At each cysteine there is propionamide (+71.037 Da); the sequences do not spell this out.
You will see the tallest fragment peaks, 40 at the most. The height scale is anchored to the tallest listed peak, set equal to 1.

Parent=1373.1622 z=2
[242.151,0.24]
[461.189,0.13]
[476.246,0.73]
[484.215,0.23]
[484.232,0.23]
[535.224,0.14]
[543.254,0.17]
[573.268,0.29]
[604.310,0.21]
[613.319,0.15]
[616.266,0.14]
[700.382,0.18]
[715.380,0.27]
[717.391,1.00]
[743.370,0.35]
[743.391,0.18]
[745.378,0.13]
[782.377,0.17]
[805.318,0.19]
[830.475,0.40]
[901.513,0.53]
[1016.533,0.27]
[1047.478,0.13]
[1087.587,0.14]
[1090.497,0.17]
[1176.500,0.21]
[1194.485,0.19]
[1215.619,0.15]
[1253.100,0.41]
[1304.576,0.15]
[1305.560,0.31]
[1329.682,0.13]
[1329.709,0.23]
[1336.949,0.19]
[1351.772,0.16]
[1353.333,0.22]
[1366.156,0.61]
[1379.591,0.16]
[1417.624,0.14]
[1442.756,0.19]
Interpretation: LQMEAGLCEEQLNQADALLQSDVR
Posterior probability: 0.99
Modified residues: only the fixed ones; Chemical formula: C113H189N33O42S2; Share of listed intensity explained: 50%; From protein: Plectin (PLEC, Q15149); Residues: 538-561; Protein's organism: Homo sapiens; Observed mass: 2744.310 Da; Stretches of unproven order: L1-Q2, M3-A5, G6-L7, C8-Q11, S21-R24
Matched peaks:
- b2, 242.151
- y4, 476.246
- b4-H2O, 484.215
- b5, 573.268
- y5, 604.310
- a7, 715.380
- y6, 717.391
- b7, 743.370
- y7, 830.475
- y8, 901.513
- y9, 1016.533
- y10, 1087.587
- y11, 1215.619
- y12, 1329.682
- y13, 1442.756

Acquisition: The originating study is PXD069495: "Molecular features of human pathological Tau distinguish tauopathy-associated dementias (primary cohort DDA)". Sample organism: Homo sapiens. The sample: material: cerebral cortex; clinical group: Alzheimer disease; extract: sarkosyl-insoluble fraction. Protein digestion was performed with trypsin. The data come from timsTOF Pro.